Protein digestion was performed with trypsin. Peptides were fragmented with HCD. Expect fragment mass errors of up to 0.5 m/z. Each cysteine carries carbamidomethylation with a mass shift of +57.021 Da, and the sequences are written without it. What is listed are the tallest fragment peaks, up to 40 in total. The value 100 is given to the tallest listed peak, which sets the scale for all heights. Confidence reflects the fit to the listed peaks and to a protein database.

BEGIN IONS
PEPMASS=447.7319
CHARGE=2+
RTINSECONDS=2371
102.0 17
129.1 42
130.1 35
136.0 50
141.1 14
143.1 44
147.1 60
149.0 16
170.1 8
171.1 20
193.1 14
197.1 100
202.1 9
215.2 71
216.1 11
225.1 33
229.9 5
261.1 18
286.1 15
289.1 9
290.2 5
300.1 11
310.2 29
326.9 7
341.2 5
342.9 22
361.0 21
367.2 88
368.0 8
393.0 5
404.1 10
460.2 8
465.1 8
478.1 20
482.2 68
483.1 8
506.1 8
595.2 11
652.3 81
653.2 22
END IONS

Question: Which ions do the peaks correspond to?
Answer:
m/z 147.1: y1 +K
m/z 310.2: y2 +Y
m/z 367.2: y3 +G
m/z 482.2: y4 +D
m/z 595.2: y5 +L
m/z 652.3: y6 +G
m/z 326.9: y6 2+
m/z 300.1: b3 +ELG
m/z 129.1: y1-H2O
m/z 225.1: b2-H2O
m/z 102.0: a1
m/z 215.2: a2
m/z 136.0: Imm-Y
m/z 483.1: y4 M+1
m/z 653.2: y6 M+1

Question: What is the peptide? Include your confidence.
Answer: ELGLDGYK 99%

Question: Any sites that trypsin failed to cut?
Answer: None were missed.

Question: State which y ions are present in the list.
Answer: y1, y2, y3, y4, y5 and y6.

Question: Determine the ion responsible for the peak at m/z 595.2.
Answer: m/z 595.2 is assigned as y5, that is, the last 5 residues (LDGYK), charge 1+.

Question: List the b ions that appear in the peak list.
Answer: b3.